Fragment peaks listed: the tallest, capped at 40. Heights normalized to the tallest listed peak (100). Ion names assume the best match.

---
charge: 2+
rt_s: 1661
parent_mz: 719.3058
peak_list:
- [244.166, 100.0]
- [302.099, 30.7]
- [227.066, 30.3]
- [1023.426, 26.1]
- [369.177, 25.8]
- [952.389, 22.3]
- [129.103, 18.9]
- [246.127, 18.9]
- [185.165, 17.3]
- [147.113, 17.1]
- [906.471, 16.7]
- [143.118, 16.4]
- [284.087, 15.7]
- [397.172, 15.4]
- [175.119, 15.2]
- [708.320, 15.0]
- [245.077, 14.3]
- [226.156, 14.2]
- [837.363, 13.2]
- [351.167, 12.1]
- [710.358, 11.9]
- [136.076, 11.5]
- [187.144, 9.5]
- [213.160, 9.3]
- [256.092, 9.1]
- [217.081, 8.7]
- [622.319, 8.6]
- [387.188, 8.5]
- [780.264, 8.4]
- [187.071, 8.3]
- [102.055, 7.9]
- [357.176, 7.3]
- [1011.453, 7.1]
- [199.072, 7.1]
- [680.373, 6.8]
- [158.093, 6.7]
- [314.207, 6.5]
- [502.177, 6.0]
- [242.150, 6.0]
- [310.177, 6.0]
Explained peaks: 147.11 (y1), 244.17 (y2), 708.32 (y6), 837.36 (y7), 952.39 (y8), 1023.43 (y9), 245.08 (b2), 302.10 (b3), 129.10 (y1-H2O), 226.16 (y2-H2O), 227.07 (b2-H2O), 284.09 (b3-H2O), 397.17 (b4-H2O), 102.06 (a1), 217.08 (a2), 187.07 (int(AD)), 242.15 (int(GLA)), 357.18 (int(DGLA)), 136.08 (imm Y)
Peptide call: EDGLADEGEYDPK - very high, 99%
Elemental formula: C60H88N14O27
Calculated mass: 1436.5943 Da
Mass error: +1.9 ppm
Intensity explained: 62%
Bond coverage: 8 of 12
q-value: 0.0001
Precursor neutral mass: 1436.597 Da
Order taken from the database: E1-D2, G8-D11

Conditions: Apparently 1 µg total protein injected on a Q Exactive with a 12 cm column at room temperature; acetic acid may have been used in extraction. Digest: trypsin. Note that fragmentation was by HCD.